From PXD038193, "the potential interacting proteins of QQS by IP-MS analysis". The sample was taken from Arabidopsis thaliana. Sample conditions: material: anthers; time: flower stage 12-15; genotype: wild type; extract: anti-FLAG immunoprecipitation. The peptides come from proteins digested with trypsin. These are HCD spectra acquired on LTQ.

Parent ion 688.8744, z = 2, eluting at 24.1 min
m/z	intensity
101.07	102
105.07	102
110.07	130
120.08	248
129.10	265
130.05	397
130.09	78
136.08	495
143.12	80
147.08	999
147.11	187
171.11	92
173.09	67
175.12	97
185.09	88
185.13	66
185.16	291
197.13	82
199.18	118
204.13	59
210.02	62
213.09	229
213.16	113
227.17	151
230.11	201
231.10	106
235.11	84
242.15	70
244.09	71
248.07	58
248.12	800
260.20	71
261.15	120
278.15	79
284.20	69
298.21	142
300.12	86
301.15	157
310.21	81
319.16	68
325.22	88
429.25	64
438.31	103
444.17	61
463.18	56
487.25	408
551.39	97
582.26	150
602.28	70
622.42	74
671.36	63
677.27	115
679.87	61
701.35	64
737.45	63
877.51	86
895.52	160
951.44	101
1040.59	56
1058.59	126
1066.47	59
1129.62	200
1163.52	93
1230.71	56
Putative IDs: {"KPVILADGTYATQ": 0.99}
Formula: C62H101N15O20
Explained intensity: 60%
Bond coverage: 9 of 12
Observed mass: 1375.734 Da
Peak annotations: immonium Q at 101.07; y1-NH3 at 130.05; immonium Y at 136.08; y1 at 147.08; internal AT at 173.09; internal LA at 185.13; internal VI-CO at 185.16; internal PV at 197.13; internal IL-CO at 199.18; internal VI at 213.16; internal IL at 227.17; y2-H2O at 230.11; y2-NH3 at 231.10; internal YA at 235.11; internal ADG at 244.09; y2 at 248.12; internal ILA at 298.21; y3-H2O at 301.15; internal PVI at 310.21; y3 at 319.16; b3 at 325.22; b4 at 438.31; b5 at 551.39; b6 at 622.42; b7 at 737.45; b9-H2O at 877.51; b9 at 895.52; b10 at 1058.59; b11 at 1129.62